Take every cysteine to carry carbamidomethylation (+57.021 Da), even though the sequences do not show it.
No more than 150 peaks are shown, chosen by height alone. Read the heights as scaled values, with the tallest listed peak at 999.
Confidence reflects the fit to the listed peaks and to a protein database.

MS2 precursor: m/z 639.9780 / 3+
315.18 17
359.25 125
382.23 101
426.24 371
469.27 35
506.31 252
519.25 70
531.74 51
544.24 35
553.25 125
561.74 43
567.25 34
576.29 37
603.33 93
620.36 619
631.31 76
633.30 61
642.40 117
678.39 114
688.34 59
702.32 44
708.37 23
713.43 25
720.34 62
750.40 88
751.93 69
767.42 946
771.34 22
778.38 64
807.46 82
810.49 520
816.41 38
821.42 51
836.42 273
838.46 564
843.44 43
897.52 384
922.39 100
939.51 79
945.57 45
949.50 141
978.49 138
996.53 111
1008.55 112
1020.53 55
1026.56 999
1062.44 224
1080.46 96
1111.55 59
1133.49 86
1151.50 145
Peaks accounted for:
  506.31 y4
  519.25 b5
  531.74 b12-H2O++
  567.25 b13-H2O++
  576.29 b6
  603.33 y5-NH3
  620.36 y5
  633.30 b7
  702.32 b8-H2O
  720.34 b8
  750.40 y6-NH3
  767.42 y6
  771.34 b16-H2O++
  821.42 y7-NH3
  838.46 y7
  922.39 b10
  939.51 y8
  996.53 y9
  1062.44 b12-H2O
  1080.46 b12
  1111.55 y10
  1133.49 b13-H2O
  1151.50 b13
Proposed sequence: GKADFGGSSDGTAFNFLAR - 0.99
Mods: none
Elemental formula: C84H124N24O28
Cleavages seen: 11 of 18
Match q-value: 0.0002
Observed mass: 1916.912 Da
Residues whose order the peaks leave open: G1-F5, F16-R19

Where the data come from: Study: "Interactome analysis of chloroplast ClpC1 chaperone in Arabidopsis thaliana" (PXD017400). Sample organism: Arabidopsis thaliana. Sample conditions: material: rosette leaf, StrepTactin affinity eluate. Proteolysis: trypsin. Data were collected on Q Exactive.